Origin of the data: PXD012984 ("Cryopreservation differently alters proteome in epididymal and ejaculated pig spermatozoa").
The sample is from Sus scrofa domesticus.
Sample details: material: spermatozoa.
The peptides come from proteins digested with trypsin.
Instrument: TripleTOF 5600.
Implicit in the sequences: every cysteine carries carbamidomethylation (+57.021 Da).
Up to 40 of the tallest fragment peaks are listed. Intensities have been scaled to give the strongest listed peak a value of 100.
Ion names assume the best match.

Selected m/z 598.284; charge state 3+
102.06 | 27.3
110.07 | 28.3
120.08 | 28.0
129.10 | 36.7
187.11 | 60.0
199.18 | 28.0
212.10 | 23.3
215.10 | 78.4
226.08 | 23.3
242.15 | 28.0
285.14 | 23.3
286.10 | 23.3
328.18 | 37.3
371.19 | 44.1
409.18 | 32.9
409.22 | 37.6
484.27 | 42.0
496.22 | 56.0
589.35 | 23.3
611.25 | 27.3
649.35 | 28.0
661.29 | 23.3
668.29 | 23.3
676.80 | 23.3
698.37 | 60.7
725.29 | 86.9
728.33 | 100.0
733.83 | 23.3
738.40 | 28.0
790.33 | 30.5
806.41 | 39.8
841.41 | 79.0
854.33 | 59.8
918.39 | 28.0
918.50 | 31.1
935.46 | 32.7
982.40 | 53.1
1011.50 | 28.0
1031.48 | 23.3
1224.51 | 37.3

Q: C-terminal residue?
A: Arginine, symbol R.

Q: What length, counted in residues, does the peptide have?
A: 15 amino acid residues.

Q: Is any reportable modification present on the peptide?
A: Yep: oxidation on M14.

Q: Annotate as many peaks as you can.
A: 102.06 -> imm(E); 187.11 -> a2; 215.10 -> b2; 328.18 -> b3; 371.19 -> internal LQE; 409.18 -> y3; 496.22 -> y4; 611.25 -> y5; 661.29 -> y6-CH4SO; 698.37 -> b6; 725.29 -> y6; 790.33 -> y7-CH4SO; 854.33 -> y7; 918.39 -> y8-CH4SO; 982.40 -> y8; 1224.51 -> y10

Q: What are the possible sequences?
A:
1) DVILQELQENDSSM[Oxidation]R [very high]